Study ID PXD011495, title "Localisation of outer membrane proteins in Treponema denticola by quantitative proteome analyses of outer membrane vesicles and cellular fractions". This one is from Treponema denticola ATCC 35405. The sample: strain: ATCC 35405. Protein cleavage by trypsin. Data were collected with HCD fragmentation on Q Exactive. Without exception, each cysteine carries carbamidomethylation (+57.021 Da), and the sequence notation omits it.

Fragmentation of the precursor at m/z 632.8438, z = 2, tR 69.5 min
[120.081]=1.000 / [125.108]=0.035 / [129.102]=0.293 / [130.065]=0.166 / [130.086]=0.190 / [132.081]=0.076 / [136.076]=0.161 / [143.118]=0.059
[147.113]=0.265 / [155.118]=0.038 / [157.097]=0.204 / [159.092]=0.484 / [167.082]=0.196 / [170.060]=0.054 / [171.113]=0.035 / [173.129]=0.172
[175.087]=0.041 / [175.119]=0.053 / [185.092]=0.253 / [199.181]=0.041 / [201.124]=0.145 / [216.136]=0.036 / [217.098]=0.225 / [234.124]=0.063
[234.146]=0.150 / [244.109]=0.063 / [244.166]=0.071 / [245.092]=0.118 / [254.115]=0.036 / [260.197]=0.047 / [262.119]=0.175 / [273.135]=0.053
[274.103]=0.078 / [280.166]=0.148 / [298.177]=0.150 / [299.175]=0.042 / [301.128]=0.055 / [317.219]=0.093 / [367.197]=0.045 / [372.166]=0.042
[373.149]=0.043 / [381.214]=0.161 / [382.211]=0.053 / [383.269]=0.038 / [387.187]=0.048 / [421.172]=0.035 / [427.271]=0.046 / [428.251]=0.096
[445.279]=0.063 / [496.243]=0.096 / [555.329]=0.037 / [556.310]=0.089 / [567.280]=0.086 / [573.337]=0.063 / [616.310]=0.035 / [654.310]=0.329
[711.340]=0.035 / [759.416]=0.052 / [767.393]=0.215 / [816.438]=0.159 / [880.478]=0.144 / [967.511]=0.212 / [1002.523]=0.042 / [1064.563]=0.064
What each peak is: y1 147.113 | y2 234.146 | y3 381.214 | y4 496.243 | y5 567.280 | y6 654.310 | y7 767.393 | y8 880.478 | y9 967.511 | y10 1064.563 | b2 201.124 | b3 298.177 | y1-H2O 129.102 | y1-NH3 130.086 | y2-H2O 216.136 | b3-H2O 280.166 | b4-H2O 367.197 | a2 173.129 | int. SP-CO 157.097 | int. SP-H2O 167.082 | int. SP 185.092 | int. SAD 274.103 | int. LSAD 387.187 | int. SADF 421.172 | imm. F 120.081
Best hit: LSPSLLSADFSK
ID confidence: confident
Chemical formula: C57H93N13O19; Theoretical neutral mass: 1263.6711 Da; Precursor error: +1.6 ppm; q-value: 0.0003; Species: Treponema denticola; Observed mass: 1263.673 Da